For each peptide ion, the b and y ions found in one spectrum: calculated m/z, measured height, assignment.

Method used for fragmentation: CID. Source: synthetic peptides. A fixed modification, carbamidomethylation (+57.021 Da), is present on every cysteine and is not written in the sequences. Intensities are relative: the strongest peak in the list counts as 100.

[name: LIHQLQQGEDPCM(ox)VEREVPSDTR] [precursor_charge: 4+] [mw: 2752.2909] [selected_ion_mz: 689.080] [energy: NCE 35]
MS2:
276.167: 14% y2+
288.143: 9% y5++
364.234: 3% b3+
367.221: 7% b6++
396.539: 2% y10+++
431.251: 9% b7++
445.550: 3% y11+++
459.761: 14% b8++
478.226: 3% y4+
480.249: 2% y8++
492.293: 4% b4+
498.894: 1% y12+++
524.283: 20% b9++
531.245: 48% y13+++
544.770: 2% y9++
569.587: 6% y14+++
575.278: 100% y5+
581.796: 46% b10++
594.304: 4% y10++
605.377: 11% b5+
612.601: 4% y15+++
630.323: 3% b11++
631.609: 6% y16+++
650.977: 10% b16+++
667.822: 16% y11++
674.347: 9% y6+
693.991: 8% b17+++
710.338: 1% b12++
727.014: 35% b18+++
733.436: 19% b6+
747.837: 3% y12++
754.676: 2% y19+++
759.365: 1% b19+++
783.856: 2% b13++
788.375: 3% b20+++
796.364: 93% y13++
797.362: 33% y20+++
803.389: 2% y7+
826.718: 10% b21+++
833.390: 3% b14++
843.048: 12% y21+++
853.877: 52% y14++
860.400: 2% b22+++
861.494: 9% b7+
880.743: 1% y22+++
897.911: 4% b15++
918.516: 25% b8+
946.909: 42% y16++
959.490: 2% y8+
975.962: 1% b16++
1010.939: 15% y17++
1040.483: 37% b17++
1047.558: 7% b9+
1090.017: 21% b18++
1162.585: 13% b10+

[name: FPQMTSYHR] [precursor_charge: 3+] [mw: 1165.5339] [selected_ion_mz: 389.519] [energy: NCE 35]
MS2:
175.119: 5% y1+
238.124: 3% y3++
245.128: 11% b2+
281.640: 6% y4++
312.178: 14% y2+
332.164: 11% y5++
373.187: 3% b3+
397.684: 5% y6++
461.714: 27% y7++
475.241: 9% y3+
504.228: 5% b4+
510.240: 100% y8++
562.273: 8% y4+
663.321: 6% y5+
692.307: 3% b6+
794.361: 5% y6+

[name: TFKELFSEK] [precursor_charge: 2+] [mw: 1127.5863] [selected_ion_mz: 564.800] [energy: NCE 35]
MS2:
249.123: 16% b2+
253.634: 1% b4++
255.632: 2% y4++
276.155: 8% y2+
310.176: 4% b5++
363.187: 21% y3+
377.218: 7% b3+
383.710: 2% b6++
427.226: 7% b7++
440.742: 99% y7++
491.748: 5% b8++
506.261: 28% b4+
510.256: 30% y4+
514.277: 34% y8++
619.345: 11% b5+
623.340: 38% y5+
752.383: 93% y6+
766.413: 12% b6+
853.445: 4% b7+
880.477: 100% y7+
982.488: 15% b8+
1027.546: 1% y8+

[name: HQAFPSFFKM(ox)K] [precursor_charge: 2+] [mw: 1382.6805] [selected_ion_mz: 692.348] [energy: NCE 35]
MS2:
266.125: 37% b2+
294.148: 16% y2+
337.162: 16% b3+
358.694: 2% y5++
402.210: 4% y6++
422.243: 6% y3+
450.736: 8% y7++
484.230: 43% b4+
524.270: 6% y8++
545.777: 10% b9++
569.312: 12% y4+
581.283: 4% b5+
619.295: 14% b10++
623.818: 65% y10++
668.315: 8% b6+
716.380: 4% y5+
803.412: 4% y6+
815.383: 12% b7+
900.465: 90% y7+
962.452: 18% b8+
1047.533: 39% y8+
1090.547: 47% b9+
1118.570: 100% y9+
1237.582: 4% b10+
1246.629: 10% y10+

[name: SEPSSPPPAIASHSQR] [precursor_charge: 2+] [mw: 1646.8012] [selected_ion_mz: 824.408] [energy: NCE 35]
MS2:
390.210: 2% y3+
483.759: 4% y9++
488.199: 3% b5+
527.268: 2% y4+
532.286: 12% y10++
580.812: 76% y11++
614.300: 5% y5+
624.328: 10% y12++
685.338: 9% y6+
716.371: 100% y14++
798.422: 3% y7+
963.478: 2% b10+
966.512: 7% y9+
1034.515: 1% b11+
1063.564: 12% y10+
1160.617: 37% y11+
1247.649: 2% y12+
1258.606: 2% b13+

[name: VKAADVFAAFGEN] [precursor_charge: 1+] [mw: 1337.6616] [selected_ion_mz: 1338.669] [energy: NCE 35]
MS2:
466.193: 2% y4+
485.272: 4% b5+
537.230: 2% y5+
584.340: 6% b6+
731.409: 16% b7+
755.336: 5% y7+
802.446: 27% b8+
854.404: 7% y8+
873.483: 45% b9+
1020.551: 88% b10+
1077.573: 22% b11+
1111.505: 2% y11+
1206.615: 100% b12+

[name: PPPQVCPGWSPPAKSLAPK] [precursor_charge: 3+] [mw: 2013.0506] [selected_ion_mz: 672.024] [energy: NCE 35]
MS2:
244.166: 13% y2+
292.166: 2% b3+
315.203: 4% y3+
406.255: 12% y8++
420.224: 5% b4+
428.287: 6% y4+
454.782: 89% y9++
498.298: 32% y10++
515.319: 7% y5+
519.293: 13% b5+
591.338: 4% y11++
619.848: 2% y12++
643.414: 5% y6+
679.323: 18% b6+
714.451: 5% y7+
748.390: 13% y14++
776.376: 2% b7+
793.893: 4% b15++
797.924: 16% y15++
811.504: 38% y8+
833.397: 24% b8+
850.435: 4% b16++
861.953: 1% y16++
885.953: 6% b17++
908.556: 62% y9+
910.480: 100% y17++
934.480: 4% b18++
959.006: 18% y18++
995.588: 27% y10+
1019.477: 17% b9+
1106.509: 35% b10+
1335.742: 1% y13+

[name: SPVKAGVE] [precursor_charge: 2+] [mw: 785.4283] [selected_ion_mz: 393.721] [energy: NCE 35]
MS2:
148.060: 19% y1+
185.092: 19% b2+
242.150: 1% b5++
247.129: 2% y2+
284.160: 11% b3+
301.679: 7% y6++
320.195: 5% b7++
350.205: 100% y7++
375.187: 10% y4+
412.255: 4% b4+
483.293: 3% b5+
503.282: 35% y5+
540.314: 3% b6+
602.351: 72% y6+
639.382: 46% b7+
699.404: 3% y7+